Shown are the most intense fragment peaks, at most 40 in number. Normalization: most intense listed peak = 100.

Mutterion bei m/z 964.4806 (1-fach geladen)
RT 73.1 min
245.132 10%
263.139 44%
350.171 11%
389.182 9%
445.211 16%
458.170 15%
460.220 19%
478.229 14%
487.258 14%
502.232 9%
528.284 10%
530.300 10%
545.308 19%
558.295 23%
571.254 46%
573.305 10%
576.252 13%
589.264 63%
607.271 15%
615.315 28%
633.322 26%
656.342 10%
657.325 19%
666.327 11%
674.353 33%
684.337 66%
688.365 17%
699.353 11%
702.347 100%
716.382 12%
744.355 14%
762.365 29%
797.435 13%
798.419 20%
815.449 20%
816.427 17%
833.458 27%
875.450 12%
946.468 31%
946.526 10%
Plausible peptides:
1. MLIEAGSPF [near certain, 99%]
Chemical formula: C44H69N9O13S
Error: -0.2 ppm
Intensity explained: 55%
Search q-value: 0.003
Protein: Transformation/transcription domain-associated protein (TRRAP, Q9Y4A5)
Organism: Homo sapiens
Observed mass: 963.473 Da
Interpreted peaks: b2 (245.132), y2 (263.139), y3 (350.171), y4-H2O (389.182), y5-H2O (460.220), y5 (478.229), b4 (487.258), a5 (530.300), b5 (558.295), y6-H2O (589.264), y6 (607.271), b6 (615.315), a7 (674.353), b7-H2O (684.337), b7 (702.347), parent-H2O (946.468)

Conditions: The study's record names Homo sapiens and Human immunodeficiency virus 1. The sample: strain: CD4.221-C*12:02; material: B lymphoblastoid cells; treatment: HIV-1 NL4-3 PolV472A infection; genotype: virus Pol V472A mutant; time: 3 days post infection; extract: HLA class I peptides (W6/32 immunoprecipitation); fraction: odd fraction pool. Sample preparation did not include digestion with a protease. Instrument: Q Exactive HF.